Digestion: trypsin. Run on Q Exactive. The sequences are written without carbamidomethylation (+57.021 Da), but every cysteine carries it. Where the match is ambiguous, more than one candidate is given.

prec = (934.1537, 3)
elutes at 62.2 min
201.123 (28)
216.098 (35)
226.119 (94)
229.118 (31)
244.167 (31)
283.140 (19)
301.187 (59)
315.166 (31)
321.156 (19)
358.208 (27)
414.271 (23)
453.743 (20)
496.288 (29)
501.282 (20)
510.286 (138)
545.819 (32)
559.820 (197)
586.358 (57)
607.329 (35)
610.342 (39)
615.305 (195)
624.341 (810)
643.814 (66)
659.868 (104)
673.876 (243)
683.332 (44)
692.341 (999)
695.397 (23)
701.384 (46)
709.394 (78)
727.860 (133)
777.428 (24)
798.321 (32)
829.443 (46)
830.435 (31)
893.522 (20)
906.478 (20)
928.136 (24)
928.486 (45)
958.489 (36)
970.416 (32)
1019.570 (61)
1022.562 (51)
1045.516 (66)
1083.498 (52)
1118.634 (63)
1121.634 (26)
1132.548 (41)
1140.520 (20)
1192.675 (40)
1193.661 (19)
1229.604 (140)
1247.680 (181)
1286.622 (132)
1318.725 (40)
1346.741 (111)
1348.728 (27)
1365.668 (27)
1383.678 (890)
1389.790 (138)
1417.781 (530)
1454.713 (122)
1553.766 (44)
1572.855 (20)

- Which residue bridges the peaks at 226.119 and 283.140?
  Peak-to-peak difference 57.021; matches glycine (G), residue mass 57.021.

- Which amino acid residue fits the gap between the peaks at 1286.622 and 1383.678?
  The interval measures 97.056 and matches proline (P), residue mass 97.053.

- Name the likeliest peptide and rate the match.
  PQGPARPTTLVEVAPGPSSEQDTALGPK
Est. probability: 99%
Runners-up: nothing close

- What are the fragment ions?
  201.123,VE-CO internal
226.119,b(2)+
229.118,VE internal
244.167,y(2)+
283.140,b(3)+
301.187,y(3)+
414.271,y(4)+
453.743,b(9)++
501.282,b(10)-H2O++
510.286,b(10)++
559.820,b(11)++
586.358,y(6)+
607.329,b(6)+
615.305,y(12)++
624.341,b(12)++
643.814,y(13)++
673.876,b(13)++
683.332,y(14)-H2O++
692.341,y(14)++
701.384,y(7)+
709.394,b(14)++
727.860,y(15)++
777.428,b(16)-H2O++
829.443,y(8)+
906.478,b(9)+
928.486,parent-NH3+++
958.489,y(9)+
1019.570,b(10)+
1045.516,y(10)+
1118.634,b(11)+
1132.548,y(11)+
1229.604,y(12)+
1247.680,b(12)+
1286.622,y(13)+
1346.741,b(13)+
1365.668,y(14)-H2O+
1383.678,y(14)+
1389.790,a(14)+
1417.781,b(14)+
1454.713,y(15)+

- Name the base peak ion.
  m/z 692.341 is y(14)++: the last 14 residues (PGPSSEQDTALGPK), charge 2+.

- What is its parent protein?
  TonB-dependent receptor (EHO51_18565, A0A3G8MAD8, Methylocystis rosea), residues 52 to 79.